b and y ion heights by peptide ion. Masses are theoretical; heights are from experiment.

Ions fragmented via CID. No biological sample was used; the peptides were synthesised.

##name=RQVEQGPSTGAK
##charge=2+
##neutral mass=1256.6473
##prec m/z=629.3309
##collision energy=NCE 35
m/z       height    label
218.150   3         y2
275.171   19        y3
280.656   3         y6^2
373.196   3         y8^2
376.219   19        y4
384.235   24        b3
398.209   3         b7^2
441.725   16        b8^2
463.251   14        y5
513.278   62        b4
520.760   8         b10^2
551.280   68        y11^2
556.278   16        b11^2
560.304   49        y6
617.325   100       y7
641.337   35        b5
698.358   68        b6
745.384   32        y8
874.427   16        y9
882.443   32        b8
983.490   51        b9
1040.512  46        b10
1101.553  19        y11
1111.549  92        b11

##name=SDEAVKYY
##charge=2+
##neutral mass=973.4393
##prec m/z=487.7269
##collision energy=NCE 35
m/z       height    label
182.081   34        y1
203.066   46        b2
315.658   4         b6^2
332.109   41        b3
345.145   54        y2
386.697   10        y6^2
397.190   10        b7^2
403.146   48        b4
444.211   4         y7^2
473.239   100       y3
502.214   55        b5
572.308   75        y4
630.309   17        b6
643.345   64        y5
772.388   60        y6
793.373   69        b7
887.415   1         y7

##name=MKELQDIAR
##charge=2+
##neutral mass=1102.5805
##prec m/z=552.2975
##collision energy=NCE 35
m/z       height    label
175.119   2         y1
246.156   3         y2
260.143   15        b2
301.666   2         y5^2
359.240   19        y3
373.181   2         b6^2
389.185   18        b3
422.730   2         y7^2
474.267   20        y4
486.777   25        y8^2
502.269   9         b4
602.326   22        y5
630.328   5         b5
715.410   39        y6
745.355   14        b6
844.452   100       y7
858.439   4         b7
929.476   4         b8
972.547   5         y8

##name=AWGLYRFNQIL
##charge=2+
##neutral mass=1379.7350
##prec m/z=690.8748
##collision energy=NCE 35
m/z       height    label
245.186   8         y2
258.124   10        b2
315.145   9         b3
373.245   3         y3
374.200   1         b6^2
428.229   6         b4
487.287   5         y4
504.756   4         b8^2
533.806   3         y8^2
562.317   6         y9^2
568.785   64        b9^2
591.293   7         b5
625.327   100       b10^2
634.356   17        y5
655.356   8         y10^2
747.394   13        b6
790.457   12        y6
894.462   13        b7
953.520   25        y7
1008.505  13        b8
1066.604  6         y8
1123.626  25        y9
1136.564  42        b9
1249.648  2         b10

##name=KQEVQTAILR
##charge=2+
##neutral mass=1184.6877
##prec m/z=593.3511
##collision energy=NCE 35
m/z       height    label
175.119   3         y1
257.161   7         b2
288.203   12        y2
351.219   4         y6^2
357.693   6         b6^2
386.203   5         b3
401.287   12        y3
472.324   15        y4
485.272   8         b4
529.304   18        y9^2
573.372   30        y5
613.330   2         b5
701.430   52        y6
714.378   2         b6
785.415   4         b7
800.499   50        y7
898.499   8         b8
929.541   100       y8
1011.583  7         b9
1057.600  85        y9

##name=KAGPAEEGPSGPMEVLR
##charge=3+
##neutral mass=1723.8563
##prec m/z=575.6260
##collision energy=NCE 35
m/z       height    label
175.119   7         y1
200.139   2         b2
288.203   25        y2
342.172   2         b7^2
354.214   2         b4
370.682   7         b8^2
372.707   64        y6^2
387.271   18        y3
401.218   39        y7^2
419.209   11        b9^2
425.251   9         b5
444.734   9         y8^2
462.725   7         b10^2
491.235   41        b11^2
493.260   80        y9^2
516.314   32        y4
521.771   23        y10^2
539.762   16        b12^2
554.293   55        b6
586.292   11        y11^2
605.282   30        b13^2
647.354   20        y5
650.814   34        y12^2
669.803   14        b14^2
683.336   27        b7
686.332   11        y13^2
719.338   18        b15^2
734.859   9         y14^2
740.357   43        b8
744.407   100       y6
763.369   16        y15^2
775.880   14        b16^2
798.888   32        y16^2
801.429   30        y7
837.410   2         b9
888.461   14        y8
924.442   18        b10
981.464   25        b11
985.514   5         y9

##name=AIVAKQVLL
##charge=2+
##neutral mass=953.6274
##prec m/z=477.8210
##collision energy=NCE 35
m/z       height    label
185.128   17        b2
245.186   18        y2
284.197   12        b3
306.197   1         b6^2
344.254   1         y3
355.234   16        b4
385.760   38        y7^2
412.274   100       b8^2
442.302   2         y8^2
600.408   11        y5
611.388   4         b6
671.445   26        y6
710.456   44        b7
770.513   53        y7
823.540   45        b8

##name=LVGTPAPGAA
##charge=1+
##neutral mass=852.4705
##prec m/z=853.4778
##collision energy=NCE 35
m/z       height    label
315.166   67        y4
371.229   3         b4
386.203   4         y5
468.282   2         b5
483.256   100       y6
539.319   61        b6
584.304   10        y7
636.372   3         b7
641.325   41        y8
693.393   8         b8
740.394   16        y9
764.430   51        b9

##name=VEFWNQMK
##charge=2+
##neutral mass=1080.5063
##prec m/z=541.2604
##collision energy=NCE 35
m/z       height    label
229.118   30        b2
278.153   3         y2
376.187   7         b3
406.212   2         y3
427.205   20        y6^2
491.726   3         y7^2
520.255   12        y4
562.266   3         b4
676.309   1         b5
706.334   22        y5
804.367   2         b6
853.403   100       y6
935.408   3         b7
982.445   4         y7